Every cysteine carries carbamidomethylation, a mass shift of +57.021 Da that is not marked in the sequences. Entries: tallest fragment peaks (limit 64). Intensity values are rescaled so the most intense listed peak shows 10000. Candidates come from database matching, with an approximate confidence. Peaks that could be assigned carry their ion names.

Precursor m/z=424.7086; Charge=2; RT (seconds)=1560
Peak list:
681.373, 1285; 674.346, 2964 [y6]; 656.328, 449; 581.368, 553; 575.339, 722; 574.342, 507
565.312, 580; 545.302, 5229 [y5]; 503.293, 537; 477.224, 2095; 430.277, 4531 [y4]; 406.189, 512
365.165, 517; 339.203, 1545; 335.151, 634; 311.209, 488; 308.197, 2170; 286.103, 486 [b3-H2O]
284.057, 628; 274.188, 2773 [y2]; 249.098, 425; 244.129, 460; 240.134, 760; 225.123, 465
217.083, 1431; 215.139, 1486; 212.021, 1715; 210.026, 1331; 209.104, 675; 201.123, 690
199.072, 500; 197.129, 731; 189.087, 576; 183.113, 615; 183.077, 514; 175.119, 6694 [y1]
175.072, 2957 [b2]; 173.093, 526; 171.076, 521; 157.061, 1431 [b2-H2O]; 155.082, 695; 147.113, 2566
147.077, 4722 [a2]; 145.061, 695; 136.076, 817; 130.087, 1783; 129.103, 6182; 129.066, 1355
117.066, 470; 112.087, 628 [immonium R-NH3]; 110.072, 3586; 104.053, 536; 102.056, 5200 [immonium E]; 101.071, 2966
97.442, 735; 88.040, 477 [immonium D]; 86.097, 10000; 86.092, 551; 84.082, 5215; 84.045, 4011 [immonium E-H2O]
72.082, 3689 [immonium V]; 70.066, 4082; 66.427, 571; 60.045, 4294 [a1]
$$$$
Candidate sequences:
* SSEDGVVR: 0.99
Elemental formula: C33H57N11O15 | Calculated monoisotopic mass: 847.4036 Da | Error: -1.1 ppm | Explained intensity: 42% | Backbone bonds with an ion: 5 of 7 | Source protein: E3 ubiquitin-protein ligase Praja-2 (Pja2, Q80U04) | Species: Mus musculus | Observed mass: 847.403 Da

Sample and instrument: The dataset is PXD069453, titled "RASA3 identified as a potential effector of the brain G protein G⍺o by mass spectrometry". Material from Mus musculus was analysed. Recorded for this sample: material: whole brain lysate immunoprecipitate; treatment: anti-Gαo IP, GTPγS; dose: 100 µM nucleotide; extract: gel plug in-gel tryptic digest. Enzyme used for proteolysis: trypsin. The measurements were made on Q Exactive Plus.